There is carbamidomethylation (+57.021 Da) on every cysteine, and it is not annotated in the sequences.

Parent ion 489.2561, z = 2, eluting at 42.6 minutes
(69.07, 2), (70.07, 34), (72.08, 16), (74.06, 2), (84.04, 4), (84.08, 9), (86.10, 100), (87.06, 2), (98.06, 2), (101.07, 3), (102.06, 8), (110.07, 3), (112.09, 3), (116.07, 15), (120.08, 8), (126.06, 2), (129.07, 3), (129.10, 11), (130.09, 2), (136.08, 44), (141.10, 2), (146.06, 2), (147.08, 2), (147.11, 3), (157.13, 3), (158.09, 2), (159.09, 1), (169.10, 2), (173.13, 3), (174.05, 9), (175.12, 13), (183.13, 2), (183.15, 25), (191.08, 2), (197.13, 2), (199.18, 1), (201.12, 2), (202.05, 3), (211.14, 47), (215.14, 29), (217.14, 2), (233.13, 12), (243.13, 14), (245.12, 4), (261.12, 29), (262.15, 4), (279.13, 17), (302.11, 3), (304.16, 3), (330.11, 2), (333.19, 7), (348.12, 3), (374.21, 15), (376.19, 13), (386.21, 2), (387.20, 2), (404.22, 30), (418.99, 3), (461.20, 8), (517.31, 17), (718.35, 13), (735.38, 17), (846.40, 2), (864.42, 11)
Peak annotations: 175.12 -> y1, 262.15 -> y2, 333.19 -> y3, 404.22 -> y4, 517.31 -> y5, 735.38 -> y6, 864.42 -> y7, 243.13 -> b2, 461.20 -> b3, 158.09 -> y1-NH3, 245.12 -> y2-NH3, 386.21 -> y4-H2O, 387.20 -> y4-NH3, 718.35 -> y6-NH3, 215.14 -> a2, 330.11 -> int EW(+31.99)-H2O, 348.12 -> int EW(+31.99), 84.04 -> imm(E-H2O), 86.10 -> imm(L/I), 102.06 -> imm(E), 112.09 -> imm(R-NH3), 159.09 -> imm(W)
Suggested sequence: LEW(+31.99)IAASR
Confidence: fairly confident
Modifications: dioxidation on W3; Monoisotopic mass: 976.4978 Da; Mass error: -0.2 ppm; Matched intensity: 44%; Precursor neutral mass: 976.498 Da; Residues whose order the peaks leave open: none

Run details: Sample organism: Arabidopsis thaliana. The sample: treatment: bait: anti-FLAG immunoprecipitation; extract: anti-FLAG immunoprecipitate. Digested with trypsin. Tandem mass spectra were obtained on Q Exactive by means of HCD fragmentation.